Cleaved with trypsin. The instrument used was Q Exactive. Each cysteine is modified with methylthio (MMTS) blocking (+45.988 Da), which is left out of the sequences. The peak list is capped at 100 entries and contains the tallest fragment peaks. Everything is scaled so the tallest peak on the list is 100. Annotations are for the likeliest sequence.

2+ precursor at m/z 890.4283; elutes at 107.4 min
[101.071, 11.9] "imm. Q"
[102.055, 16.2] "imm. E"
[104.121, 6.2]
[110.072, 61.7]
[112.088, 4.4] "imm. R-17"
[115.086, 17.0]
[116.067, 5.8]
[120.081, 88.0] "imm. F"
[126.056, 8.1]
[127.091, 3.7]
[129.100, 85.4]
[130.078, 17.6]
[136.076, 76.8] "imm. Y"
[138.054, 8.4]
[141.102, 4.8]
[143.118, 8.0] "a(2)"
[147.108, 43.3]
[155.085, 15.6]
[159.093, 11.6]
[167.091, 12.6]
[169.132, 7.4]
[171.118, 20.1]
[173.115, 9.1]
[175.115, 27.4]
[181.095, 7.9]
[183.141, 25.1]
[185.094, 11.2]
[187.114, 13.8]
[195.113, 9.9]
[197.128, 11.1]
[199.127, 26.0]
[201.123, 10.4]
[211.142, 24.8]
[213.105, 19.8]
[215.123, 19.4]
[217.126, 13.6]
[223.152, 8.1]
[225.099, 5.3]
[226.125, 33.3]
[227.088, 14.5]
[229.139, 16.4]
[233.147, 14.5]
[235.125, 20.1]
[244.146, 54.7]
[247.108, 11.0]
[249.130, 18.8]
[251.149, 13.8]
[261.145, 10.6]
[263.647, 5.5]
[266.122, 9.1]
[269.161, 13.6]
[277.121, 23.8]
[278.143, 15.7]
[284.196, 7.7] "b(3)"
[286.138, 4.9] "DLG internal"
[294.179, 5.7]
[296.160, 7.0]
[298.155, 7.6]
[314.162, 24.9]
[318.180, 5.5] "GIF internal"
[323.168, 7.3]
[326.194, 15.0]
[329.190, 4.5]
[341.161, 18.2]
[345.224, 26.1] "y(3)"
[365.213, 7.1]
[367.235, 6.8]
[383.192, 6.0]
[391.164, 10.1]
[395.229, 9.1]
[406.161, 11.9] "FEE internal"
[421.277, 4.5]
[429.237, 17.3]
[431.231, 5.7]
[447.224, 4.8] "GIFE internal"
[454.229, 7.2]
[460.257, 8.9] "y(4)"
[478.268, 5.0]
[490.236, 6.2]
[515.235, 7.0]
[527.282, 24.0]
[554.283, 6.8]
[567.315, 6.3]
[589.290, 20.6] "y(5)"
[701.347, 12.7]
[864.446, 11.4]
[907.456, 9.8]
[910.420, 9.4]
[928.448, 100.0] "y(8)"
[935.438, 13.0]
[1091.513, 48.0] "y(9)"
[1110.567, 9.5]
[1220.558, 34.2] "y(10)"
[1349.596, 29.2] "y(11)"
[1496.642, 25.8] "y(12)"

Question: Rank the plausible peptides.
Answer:
* IGIFEEYPNQEDLGR - confident

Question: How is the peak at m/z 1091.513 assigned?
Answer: The m/z 1091.513 peak is y(9), meaning the last 9 residues (YPNQEDLGR), charge 1+.

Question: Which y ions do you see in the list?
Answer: y3, y4, y5, y8, y9, y10, y11 and y12.

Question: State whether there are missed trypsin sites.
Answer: None were missed.

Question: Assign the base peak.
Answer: m/z 928.448 is assigned as y(8), that is, the last 8 residues (PNQEDLGR), charge 1+.